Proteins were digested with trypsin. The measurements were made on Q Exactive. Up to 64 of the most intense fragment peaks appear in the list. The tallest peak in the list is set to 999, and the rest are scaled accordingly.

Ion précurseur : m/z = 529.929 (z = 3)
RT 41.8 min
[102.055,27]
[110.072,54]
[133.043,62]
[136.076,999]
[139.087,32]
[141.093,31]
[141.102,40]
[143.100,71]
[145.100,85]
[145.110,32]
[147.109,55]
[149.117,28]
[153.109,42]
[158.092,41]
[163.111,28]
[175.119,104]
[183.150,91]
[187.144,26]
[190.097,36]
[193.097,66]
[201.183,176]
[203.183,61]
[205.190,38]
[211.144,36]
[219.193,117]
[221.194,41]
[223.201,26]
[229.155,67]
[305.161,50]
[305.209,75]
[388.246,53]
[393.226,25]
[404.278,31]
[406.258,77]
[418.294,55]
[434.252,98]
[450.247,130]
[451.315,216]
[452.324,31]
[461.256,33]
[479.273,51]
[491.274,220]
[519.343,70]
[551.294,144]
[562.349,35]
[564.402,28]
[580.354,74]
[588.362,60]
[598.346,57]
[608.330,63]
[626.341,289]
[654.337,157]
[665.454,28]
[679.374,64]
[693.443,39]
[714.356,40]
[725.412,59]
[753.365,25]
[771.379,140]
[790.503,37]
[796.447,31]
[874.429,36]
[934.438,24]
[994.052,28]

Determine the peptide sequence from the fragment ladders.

The precursor ion at m/z 529.929 carries charge 3+, so its neutral mass is 1586.765 Da.

Take water plus a proton (19.018) as the start and read the y series from the C-terminus:
y1 175.119: +156.101 = R
y3 393.226: +218.107 = a gap, perhaps A + F
y4 450.247: +57.021 = G
y5 551.294: +101.047 = T
y6 714.356: +163.062 = Y
y7 771.379: +57.023 = G
y8 934.438: +163.059 = Y
The last y ion falls 653.33 short of MH+, which corresponds to a gap, perhaps W + Y, after taking off the terminal +304.21

b series, read from the N-terminus, starting from a proton (1.007):
b1 434.252: +433.245 = E with the terminal +304.21
b2 491.274: +57.022 = G
b3 654.337: +163.063 = Y
b5 874.429: +220.092 = a gap, perhaps G + Y

What the steps support is [iTRAQ8plex]-EGYYGYTG[218.107 Da]R; they leave the rest open.

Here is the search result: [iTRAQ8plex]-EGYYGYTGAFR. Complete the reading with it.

Gap 218.107 -> AF (218.106)
Total: 1586.767 Da calculated, 1586.765 Da from the precursor.

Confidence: 99%
Explained peaks:
- 102.055: imm E
- 136.076: imm Y
- 158.092: y1-NH3
- 175.119: y1
- 305.161: y2-NH3
- 393.226: y3
- 406.258: a1
- 434.252: b1
- 450.247: y4
- 491.274: b2
- 551.294: y5
- 626.341: a3
- 654.337: b3
- 714.356: y6
- 753.365: y7-H2O
- 771.379: y7
- 874.429: b5
- 934.438: y8